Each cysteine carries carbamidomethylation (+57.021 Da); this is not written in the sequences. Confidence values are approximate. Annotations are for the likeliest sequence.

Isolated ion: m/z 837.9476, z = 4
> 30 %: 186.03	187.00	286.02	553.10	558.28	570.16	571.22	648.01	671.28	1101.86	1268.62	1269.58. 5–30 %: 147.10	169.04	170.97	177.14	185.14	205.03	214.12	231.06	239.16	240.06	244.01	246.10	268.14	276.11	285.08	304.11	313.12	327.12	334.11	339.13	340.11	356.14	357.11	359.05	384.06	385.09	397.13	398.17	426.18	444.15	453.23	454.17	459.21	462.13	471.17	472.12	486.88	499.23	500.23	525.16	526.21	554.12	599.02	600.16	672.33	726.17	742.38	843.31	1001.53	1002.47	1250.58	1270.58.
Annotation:
147.10: y1 +K
246.10: y2 +V
459.21: y4 +NV
558.28: y5 +V
671.28: y6 +L
742.38: y7 +A
843.31: y8 +T
1001.53: y10 +GT
1268.62: y13 +PAV
286.02: b3 +ADV
357.11: b4 +A
471.17: b5 +N
570.16: b6 +V
726.17: b8 +VG
327.12: y3-H2O
169.04: b2-H2O
268.14: b3-H2O
339.13: b4-H2O
672.33: y6 iso1
1002.47: y10 iso1
1269.58: y13 iso1
Proposed peptide: ADVANVVGFIDDQQFGEFKPAVGTTALVNVVK
Confidence: 99%
Runners-up: none found
Modifications: none
Theoretical neutral mass: 3347.7402 Da
Intensity explained: 36%
Source protein: Uncharacterized protein ORF123 (ORF123, F1D1E6)
Measured neutral mass: 3347.761 Da

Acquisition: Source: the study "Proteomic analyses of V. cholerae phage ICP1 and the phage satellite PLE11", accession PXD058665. The study's record names Vibrio cholerae O1 biovar El Tor str. N16961 and Vibrio phage ICP1_2006_E. Recorded for this sample: strain: ICP1_2006_Dha_E deltaCRISPR deltacas2-3; material: purified ICP1 virions; genotype: PLE-negative host; treatment: infection with ICP1_2006_Dha_E deltaCRISPR deltacas2-3 at MOI 2.5. The peptides come from proteins digested with trypsin. Measured on Orbitrap Fusion Lumos (HCD). Low-resolution MS/MS; allow 0.5 m/z on fragment masses.